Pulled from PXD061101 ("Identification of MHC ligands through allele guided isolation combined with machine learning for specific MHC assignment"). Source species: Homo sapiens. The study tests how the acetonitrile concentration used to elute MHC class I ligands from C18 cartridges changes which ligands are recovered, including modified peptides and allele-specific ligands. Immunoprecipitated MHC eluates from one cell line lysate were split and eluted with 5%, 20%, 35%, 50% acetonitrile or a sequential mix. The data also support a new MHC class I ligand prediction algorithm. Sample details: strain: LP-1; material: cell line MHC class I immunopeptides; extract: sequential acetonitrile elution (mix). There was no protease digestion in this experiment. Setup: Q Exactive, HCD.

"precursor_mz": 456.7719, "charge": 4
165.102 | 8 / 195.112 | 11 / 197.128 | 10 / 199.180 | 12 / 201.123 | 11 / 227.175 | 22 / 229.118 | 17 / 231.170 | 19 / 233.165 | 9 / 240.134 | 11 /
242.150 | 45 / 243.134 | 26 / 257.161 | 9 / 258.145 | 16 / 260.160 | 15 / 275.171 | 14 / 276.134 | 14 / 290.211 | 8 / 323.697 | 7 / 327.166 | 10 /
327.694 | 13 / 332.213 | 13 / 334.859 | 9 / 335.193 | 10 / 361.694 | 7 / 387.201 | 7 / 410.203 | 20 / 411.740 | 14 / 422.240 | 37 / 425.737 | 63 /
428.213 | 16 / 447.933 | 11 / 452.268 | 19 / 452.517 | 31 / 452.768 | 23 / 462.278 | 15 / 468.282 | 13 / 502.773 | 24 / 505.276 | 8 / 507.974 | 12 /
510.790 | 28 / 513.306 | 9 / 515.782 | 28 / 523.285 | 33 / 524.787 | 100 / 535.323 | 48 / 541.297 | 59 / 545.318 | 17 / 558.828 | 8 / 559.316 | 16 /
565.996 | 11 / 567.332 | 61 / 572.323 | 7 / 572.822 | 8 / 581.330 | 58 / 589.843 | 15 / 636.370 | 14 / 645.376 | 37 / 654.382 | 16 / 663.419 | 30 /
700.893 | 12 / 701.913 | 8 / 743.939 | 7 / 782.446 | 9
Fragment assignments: 275.171 -> y_2, 422.240 -> y_3, 535.323 -> y_4, 663.419 -> y_5, 332.213 -> y_5^2, 425.737 -> b_7^2, 524.787 -> b_9^2, 581.330 -> b_10^2, 645.376 -> b_11^2, 701.913 -> b_12^2, 468.282 -> b_12^3, 257.161 -> y_2-H2O, 258.145 -> y_2-NH3, 515.782 -> b_9-H2O^2, 572.323 -> b_10-H2O^2, 572.822 -> b_10-NH3^2, 636.370 -> b_11-H2O^2, 452.268 -> p-H2O^4, 452.517 -> p-NH3^4, 276.134 -> internal FQ, 452.768 -> p-NH3^4 iso1
Possible sequences: {"RYGIRGFPTIKIFQK": "almost certain"}
PTMs: none
Molecular formula: C87H138N24O19
Theoretical neutral mass: 1823.0570 Da
Precursor mass error: +0.8 ppm
Matched intensity: 46%
Backbone bonds with an ion: 6 of 14
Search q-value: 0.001
Taxon: Homo sapiens
Precursor neutral mass: 1823.058 Da
Stretches of unproven order: R1-F7, P8-T9, Q14-K15